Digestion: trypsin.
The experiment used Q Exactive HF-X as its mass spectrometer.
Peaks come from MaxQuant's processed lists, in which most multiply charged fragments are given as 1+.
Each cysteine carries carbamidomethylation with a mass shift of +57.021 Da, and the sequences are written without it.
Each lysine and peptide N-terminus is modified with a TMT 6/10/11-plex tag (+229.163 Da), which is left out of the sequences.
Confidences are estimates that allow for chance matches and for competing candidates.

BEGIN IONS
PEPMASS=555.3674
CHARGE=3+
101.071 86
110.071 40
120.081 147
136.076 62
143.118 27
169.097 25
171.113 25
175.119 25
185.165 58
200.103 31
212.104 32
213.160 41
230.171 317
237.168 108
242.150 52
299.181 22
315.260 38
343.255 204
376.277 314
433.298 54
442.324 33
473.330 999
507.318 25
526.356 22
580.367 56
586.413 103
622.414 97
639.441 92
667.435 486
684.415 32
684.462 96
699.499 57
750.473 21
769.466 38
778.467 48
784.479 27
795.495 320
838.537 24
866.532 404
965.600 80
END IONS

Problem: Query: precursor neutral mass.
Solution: The neutral mass is 1663.080 Da, from (m/z − 1.00728) × 3.

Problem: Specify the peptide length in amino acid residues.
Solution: Peptide length = 11 residues.

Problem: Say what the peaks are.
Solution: 101.07 = Q immonium, 143.12 = int AV-CO, 171.11 = int AV, 185.17 = int VL-CO, 200.10 = int QA, 212.10 = int PN, 213.16 = int VL, 230.17 = intact tag, 237.17 = y2++, 242.15 = int IQ, 315.26 = a1, 343.26 = b1, 376.28 = y1, 473.33 = y2, 526.36 = a3, 586.41 = y3, 639.44 = a4, 667.44 = b4, 699.50 = y4, 778.47 = b5-NH3, 795.50 = b5, 838.54 = a6, 866.53 = b6, 965.60 = b7

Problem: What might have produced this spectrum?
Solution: LPNIQAVLLPK (99%)

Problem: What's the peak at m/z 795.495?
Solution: The annotation at m/z 795.495 is b5, which stands for the first 5 residues (LPNIQ), charge 1+.

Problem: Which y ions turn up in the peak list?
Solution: y1, y2, y3 and y4.